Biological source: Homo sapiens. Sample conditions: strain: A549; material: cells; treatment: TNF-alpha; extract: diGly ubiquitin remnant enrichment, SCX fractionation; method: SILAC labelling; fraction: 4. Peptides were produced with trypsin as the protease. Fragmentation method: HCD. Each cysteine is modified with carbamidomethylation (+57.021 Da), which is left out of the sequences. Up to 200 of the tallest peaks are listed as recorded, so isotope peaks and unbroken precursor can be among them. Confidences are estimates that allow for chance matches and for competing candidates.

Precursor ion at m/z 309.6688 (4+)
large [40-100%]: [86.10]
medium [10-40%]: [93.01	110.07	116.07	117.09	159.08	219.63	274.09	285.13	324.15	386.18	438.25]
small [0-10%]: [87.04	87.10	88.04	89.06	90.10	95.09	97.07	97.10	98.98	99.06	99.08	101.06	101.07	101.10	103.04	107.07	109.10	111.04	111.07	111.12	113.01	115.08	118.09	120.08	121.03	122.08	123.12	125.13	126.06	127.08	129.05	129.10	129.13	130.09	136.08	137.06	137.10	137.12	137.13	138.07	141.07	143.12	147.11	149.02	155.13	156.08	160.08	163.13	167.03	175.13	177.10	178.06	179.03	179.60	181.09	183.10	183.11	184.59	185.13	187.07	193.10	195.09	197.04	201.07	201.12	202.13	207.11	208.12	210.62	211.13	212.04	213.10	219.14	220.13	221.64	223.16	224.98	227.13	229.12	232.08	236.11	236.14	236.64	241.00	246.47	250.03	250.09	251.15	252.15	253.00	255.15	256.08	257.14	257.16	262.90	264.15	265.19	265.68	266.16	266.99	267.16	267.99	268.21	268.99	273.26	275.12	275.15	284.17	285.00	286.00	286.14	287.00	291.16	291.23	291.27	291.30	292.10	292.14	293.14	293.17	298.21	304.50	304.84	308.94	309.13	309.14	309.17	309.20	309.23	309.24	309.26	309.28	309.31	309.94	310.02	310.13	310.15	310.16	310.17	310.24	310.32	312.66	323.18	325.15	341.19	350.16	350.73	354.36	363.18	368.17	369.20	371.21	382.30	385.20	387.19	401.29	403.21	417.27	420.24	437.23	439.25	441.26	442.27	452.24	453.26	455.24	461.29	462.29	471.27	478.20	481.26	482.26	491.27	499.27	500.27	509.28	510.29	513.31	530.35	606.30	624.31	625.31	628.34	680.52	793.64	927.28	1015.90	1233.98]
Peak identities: y1 +K = 147.11 | y2 +H = 284.17 | y3 +G = 341.19 | y4 +P = 438.25 | y4++ = 219.63 | y5 +A = 509.28 | y5++ = 255.15 | y6 +D = 624.31 | y6++ = 312.66 | y7++ +L = 369.20 | y7+++ = 246.47 | b2 +HF = 285.13 | b3 +T = 386.18 | b4 +I = 499.27 | y1-H2O = 129.10 | y1-NH3 = 130.09 | y2-H2O = 266.16 | y3-H2O = 323.18 | y4-H2O = 420.24 | y6-H2O = 606.30 | b3-H2O = 368.17 | b3-H2O++ = 184.59 | b4-H2O = 481.26 | a2 = 257.14 | a4 = 471.27 | internal DA-CO = 159.08 | internal DA = 187.07 | internal GH = 195.09 | internal LD-CO = 201.12 | internal LD = 229.12 | internal PGH = 292.14 | internal APGH = 363.18 | imm(L/I) = 86.10 | imm(D) = 88.04 | imm(H) = 110.07 | imm(F) = 120.08 | imm(L/I) M+1 = 87.10 | imm(H) M+1 = 111.07 | internal DA-CO M+1 = 160.08 | internal LD-CO M+1 = 202.13 | y4++ M+1 = 220.13 | b2 M+1 = 286.14 | b3 M+1 = 387.19 | y4 M+1 = 439.25 | b4-H2O M+1 = 482.26 | b4 M+1 = 500.27 | y5 M+1 = 510.29 | y6 M+1 = 625.31
Proposed sequence: HFTILDAPGHK [99%]
Mods: none | Intensity explained: 52% | Neutral mass: 1234.646 Da